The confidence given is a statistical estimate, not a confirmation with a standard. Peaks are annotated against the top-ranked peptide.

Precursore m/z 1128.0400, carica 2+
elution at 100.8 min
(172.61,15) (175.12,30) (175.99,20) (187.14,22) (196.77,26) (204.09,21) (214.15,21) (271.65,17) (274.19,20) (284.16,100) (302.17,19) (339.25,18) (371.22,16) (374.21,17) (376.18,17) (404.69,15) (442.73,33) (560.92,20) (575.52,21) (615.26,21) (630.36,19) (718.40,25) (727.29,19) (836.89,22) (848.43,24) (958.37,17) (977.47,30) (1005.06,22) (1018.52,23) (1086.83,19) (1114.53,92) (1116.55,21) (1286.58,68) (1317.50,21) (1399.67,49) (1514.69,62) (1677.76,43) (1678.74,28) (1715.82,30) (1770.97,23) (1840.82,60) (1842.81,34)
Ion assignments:
- 175.12: y1
- 274.19: y2
- 284.16: b3-H2O
- 302.17: b3
- 630.36: y5
- 848.43: y7
- 977.47: y8
- 1114.53: y9
- 1286.58: y11
- 1399.67: y12
- 1514.69: y13
- 1677.76: y14
- 1840.82: y15
Ranking:
1. LSTIYYDLGDHEMSLNEVR	99%
Modified residues: none; Calculated mass: 2254.0576 Da; Share of listed intensity explained: 50%; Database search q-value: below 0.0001; Neutral mass: 2254.065 Da; Order taken from the database: L1-T3, G9-D10, M13-S14, L15-E17

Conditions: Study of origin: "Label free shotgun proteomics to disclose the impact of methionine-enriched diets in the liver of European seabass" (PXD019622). Taxon: Dicentrarchus labrax. Recorded for this sample: material: liver; time: 85 days of feeding. Peptides were produced with trypsin as the protease. Measured on Q Exactive.